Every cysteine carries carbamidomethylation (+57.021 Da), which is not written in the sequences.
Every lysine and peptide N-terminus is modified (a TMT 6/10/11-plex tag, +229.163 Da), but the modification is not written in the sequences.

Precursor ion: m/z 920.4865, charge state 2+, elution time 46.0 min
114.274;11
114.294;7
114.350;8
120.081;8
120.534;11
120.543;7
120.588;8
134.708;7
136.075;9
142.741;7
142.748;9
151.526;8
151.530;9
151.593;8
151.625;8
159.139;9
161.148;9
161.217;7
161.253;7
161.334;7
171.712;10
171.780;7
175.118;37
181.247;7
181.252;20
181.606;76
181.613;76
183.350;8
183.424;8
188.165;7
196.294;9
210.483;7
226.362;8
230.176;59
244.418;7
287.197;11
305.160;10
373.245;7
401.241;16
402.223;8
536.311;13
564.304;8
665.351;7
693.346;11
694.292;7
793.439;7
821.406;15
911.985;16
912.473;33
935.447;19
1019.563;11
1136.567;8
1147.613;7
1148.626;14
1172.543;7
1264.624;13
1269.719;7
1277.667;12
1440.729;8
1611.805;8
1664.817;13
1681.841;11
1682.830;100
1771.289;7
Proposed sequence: GNYEQNLSAGIAAFR, 99%
Formula: C78[13C]4H127N22[15N]O25
Theoretical neutral mass: 1838.9478 Da
Explained intensity: 22%
Bond coverage: 7 of 14
Source protein: sn-glycerol-3-phosphate-binding periplasmic protein UgpB (ugpB, P0AG81)
Taxon: Escherichia coli
Stretches of unproven order: L7-F14
Interpreted peaks:
114.274;11 <unassigned>
114.294;7 <unassigned>
114.350;8 <unassigned>
120.081;8 <imm(F)>
120.534;11 <unassigned>
120.543;7 <unassigned>
120.588;8 <unassigned>
134.708;7 <unassigned>
136.075;9 <imm(Y)>
142.741;7 <unassigned>
142.748;9 <unassigned>
151.526;8 <unassigned>
151.530;9 <unassigned>
151.593;8 <unassigned>
151.625;8 <unassigned>
159.139;9 <unassigned>
161.148;9 <unassigned>
161.217;7 <unassigned>
161.253;7 <unassigned>
161.334;7 <unassigned>
171.712;10 <unassigned>
171.780;7 <unassigned>
175.118;37 <y1>
181.247;7 <unassigned>
181.252;20 <unassigned>
181.606;76 <unassigned>
181.613;76 <unassigned>
183.350;8 <unassigned>
183.424;8 <unassigned>
188.165;7 <unassigned>
196.294;9 <unassigned>
210.483;7 <unassigned>
226.362;8 <unassigned>
230.176;59 <unassigned>
244.418;7 <unassigned>
287.197;11 <b1>
305.160;10 <y2-NH3>
373.245;7 <a2>
401.241;16 <b2>
402.223;8 <unassigned>
536.311;13 <a3>
564.304;8 <b3>
665.351;7 <a4>
693.346;11 <b4>
694.292;7 <unassigned>
793.439;7 <unassigned>
821.406;15 <b5>
911.985;16 <p-NH3^2>
912.473;33 <unassigned>
935.447;19 <b6>
1019.563;11 <y10>
1136.567;8 <unassigned>
1147.613;7 <y11>
1148.626;14 <unassigned>
1172.543;7 <unassigned>
1264.624;13 <unassigned>
1269.719;7 <unassigned>
1277.667;12 <unassigned>
1440.729;8 <unassigned>
1611.805;8 <unassigned>
1664.817;13 <unassigned>
1681.841;11 <unassigned>
1682.830;100 <unassigned>
1771.289;7 <unassigned>

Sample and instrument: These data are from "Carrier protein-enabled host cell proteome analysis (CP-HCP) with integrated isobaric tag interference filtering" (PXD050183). In terms of species, the sample is from Escherichia coli. Recorded for this sample: strain: DH5-alpha; material: cell lysate digest; medium: LB broth. Peptides were generated by digestion with trypsin. Fragment spectra were generated by HCD and measured on Orbitrap Fusion.